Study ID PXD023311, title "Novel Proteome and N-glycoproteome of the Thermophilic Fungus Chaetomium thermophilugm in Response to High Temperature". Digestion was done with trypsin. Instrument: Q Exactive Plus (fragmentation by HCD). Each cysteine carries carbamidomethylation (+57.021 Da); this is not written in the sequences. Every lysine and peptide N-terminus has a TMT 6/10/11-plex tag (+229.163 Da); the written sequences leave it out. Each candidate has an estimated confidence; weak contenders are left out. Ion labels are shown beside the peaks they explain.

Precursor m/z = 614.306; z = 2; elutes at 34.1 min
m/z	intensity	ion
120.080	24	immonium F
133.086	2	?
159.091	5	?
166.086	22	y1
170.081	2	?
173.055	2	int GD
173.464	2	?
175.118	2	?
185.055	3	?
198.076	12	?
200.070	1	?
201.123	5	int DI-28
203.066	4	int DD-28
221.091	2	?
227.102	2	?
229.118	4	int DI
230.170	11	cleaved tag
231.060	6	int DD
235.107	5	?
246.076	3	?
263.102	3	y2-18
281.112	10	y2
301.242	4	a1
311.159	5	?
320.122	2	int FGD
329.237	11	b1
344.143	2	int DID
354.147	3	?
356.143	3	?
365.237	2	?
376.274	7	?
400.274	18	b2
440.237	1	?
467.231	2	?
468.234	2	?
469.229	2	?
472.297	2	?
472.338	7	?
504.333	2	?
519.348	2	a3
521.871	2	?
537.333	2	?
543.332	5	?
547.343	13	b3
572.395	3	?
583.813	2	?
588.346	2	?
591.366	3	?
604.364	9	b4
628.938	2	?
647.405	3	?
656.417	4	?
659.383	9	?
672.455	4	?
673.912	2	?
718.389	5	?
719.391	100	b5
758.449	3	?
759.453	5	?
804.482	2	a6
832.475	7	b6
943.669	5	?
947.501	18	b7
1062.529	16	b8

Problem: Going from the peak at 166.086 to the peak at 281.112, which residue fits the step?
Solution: The interval measures 115.026 and matches aspartate (D), residue mass 115.027.

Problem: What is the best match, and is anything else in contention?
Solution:
* VAFGDIDDF, 0.99

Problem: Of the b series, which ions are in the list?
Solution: b1, b2, b3, b4, b5, b6, b7 and b8.

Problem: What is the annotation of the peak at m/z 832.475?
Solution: m/z 832.475 is labelled b6, which refers to the first 6 residues (VAFGDI), charge 1+.